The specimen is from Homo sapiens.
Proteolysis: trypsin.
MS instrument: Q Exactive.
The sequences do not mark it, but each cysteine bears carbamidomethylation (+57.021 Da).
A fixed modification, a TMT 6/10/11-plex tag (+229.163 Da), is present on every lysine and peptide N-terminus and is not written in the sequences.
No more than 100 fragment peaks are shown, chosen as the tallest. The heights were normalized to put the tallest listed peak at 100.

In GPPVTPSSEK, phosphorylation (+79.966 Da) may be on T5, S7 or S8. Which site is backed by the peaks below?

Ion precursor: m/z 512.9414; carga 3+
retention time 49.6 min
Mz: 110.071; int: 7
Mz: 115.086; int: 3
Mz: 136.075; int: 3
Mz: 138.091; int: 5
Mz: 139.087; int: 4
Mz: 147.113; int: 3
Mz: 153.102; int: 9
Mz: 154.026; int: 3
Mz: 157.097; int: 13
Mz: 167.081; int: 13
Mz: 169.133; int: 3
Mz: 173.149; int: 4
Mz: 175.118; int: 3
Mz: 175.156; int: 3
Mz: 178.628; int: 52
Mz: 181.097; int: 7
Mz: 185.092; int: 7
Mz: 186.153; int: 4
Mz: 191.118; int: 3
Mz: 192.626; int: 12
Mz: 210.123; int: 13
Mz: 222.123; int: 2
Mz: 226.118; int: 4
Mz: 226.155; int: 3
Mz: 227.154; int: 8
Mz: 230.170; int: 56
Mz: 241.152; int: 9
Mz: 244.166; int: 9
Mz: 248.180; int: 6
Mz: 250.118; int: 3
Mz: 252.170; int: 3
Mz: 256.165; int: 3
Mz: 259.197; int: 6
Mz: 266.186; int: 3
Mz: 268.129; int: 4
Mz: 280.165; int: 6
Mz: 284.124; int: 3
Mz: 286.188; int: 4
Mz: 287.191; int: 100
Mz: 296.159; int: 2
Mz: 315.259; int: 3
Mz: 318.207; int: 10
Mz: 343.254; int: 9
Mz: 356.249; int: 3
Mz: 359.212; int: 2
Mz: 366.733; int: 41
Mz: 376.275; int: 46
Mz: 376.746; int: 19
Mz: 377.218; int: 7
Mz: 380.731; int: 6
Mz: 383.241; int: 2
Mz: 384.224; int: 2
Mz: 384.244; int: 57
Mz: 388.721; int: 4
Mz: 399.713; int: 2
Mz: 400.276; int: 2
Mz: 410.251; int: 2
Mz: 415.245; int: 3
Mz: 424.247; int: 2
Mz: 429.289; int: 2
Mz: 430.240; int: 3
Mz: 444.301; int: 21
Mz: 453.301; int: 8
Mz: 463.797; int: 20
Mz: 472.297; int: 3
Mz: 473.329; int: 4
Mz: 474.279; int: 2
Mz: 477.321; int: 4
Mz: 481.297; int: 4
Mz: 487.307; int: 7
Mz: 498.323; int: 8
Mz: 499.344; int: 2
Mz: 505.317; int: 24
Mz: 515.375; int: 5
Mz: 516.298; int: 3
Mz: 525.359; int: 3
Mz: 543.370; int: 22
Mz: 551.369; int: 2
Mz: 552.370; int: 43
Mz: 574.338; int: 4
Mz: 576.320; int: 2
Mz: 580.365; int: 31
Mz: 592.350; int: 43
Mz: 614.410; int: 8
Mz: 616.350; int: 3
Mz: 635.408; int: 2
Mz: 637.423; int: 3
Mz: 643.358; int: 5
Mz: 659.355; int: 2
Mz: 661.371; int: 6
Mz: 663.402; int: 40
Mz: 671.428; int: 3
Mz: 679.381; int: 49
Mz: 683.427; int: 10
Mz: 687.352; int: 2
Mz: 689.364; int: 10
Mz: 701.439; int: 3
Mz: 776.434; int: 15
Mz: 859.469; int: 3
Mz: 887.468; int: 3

GPPVT[Phospho]PSSEK, modified at T5. There is a fit between y5++ at 388.721, y4+ at 679.381 and y5+ at 776.434 and T5, and none between y5++ at 388.721, y4+ at 679.381 and y5+ at 776.434 and S7. When tested against y3+ at 592.350, y4+ at 679.381 and y5+ at 776.434, the placement at T5 holds and the placement at S8 does not.

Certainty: confident
Assignments:
157.097  PS-CO internal
167.081  PS-H2O internal
185.092  PS internal
230.170  intact tag
259.197  a1+
287.191  b1+
356.249  a2+
376.275  y1+
384.244  b2+
388.721  y5++
430.240  y6-H3PO4++
453.301  a3+
481.297  b3+
487.307  y2-H2O+
505.317  y2+
552.370  a4+
574.338  y3-H2O+
580.365  b4+
592.350  y3+
661.371  y4-H2O+
663.402  b5-H3PO4+
679.381  y4+
776.434  y5+
859.469  y6-H3PO4+